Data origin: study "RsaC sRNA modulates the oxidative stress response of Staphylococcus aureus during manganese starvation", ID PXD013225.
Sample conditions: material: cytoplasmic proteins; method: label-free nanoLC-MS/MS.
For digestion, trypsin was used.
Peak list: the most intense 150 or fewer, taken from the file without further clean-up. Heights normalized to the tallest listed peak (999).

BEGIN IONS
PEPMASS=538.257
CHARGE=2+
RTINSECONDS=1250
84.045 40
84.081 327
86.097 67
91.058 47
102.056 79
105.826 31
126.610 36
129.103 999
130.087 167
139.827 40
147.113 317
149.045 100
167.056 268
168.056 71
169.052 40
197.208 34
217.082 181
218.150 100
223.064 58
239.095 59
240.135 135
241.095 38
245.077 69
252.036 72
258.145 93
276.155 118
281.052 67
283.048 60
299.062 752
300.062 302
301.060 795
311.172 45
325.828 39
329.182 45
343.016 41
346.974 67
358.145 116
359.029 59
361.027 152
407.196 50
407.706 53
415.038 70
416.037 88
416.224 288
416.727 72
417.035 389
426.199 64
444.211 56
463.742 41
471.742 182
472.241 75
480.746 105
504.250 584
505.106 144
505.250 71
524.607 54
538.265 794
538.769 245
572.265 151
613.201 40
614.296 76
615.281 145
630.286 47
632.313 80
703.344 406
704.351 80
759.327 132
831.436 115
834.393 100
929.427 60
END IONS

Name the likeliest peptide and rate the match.
DEKAQPMEK (prob. 99%)

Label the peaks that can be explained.
- y1-H2O+, 129.103
- y4+, 504.250
- y6+, 703.344
- immonium K-NH3, 84.081
- y1+, 147.113
- y7++, 416.224
- y8-H2O++, 471.742
- a2+, 217.082
- y1-NH3+, 130.087
- b5+, 572.265
- y5-NH3+, 615.281
- y2+, 276.155
- internal PME, 358.145
- y7+, 831.436
- y8++, 480.746
- y2-H2O+, 258.145
- y5+, 632.313
- y6+ 13C, 704.351
- immonium E, 102.056
- y5-H2O+, 614.296
- y8-H2O++ 13C, 472.241
- y7++ 13C, 416.727
- y4+ 13C, 505.250
- b2+, 245.077
- b4-H2O+, 426.199
- b4+, 444.211
- y7-NH3++, 407.706
- y3+, 407.196
- internal EKA-H2O, 311.172
- internal EKA, 329.182
- immonium E-H2O, 84.045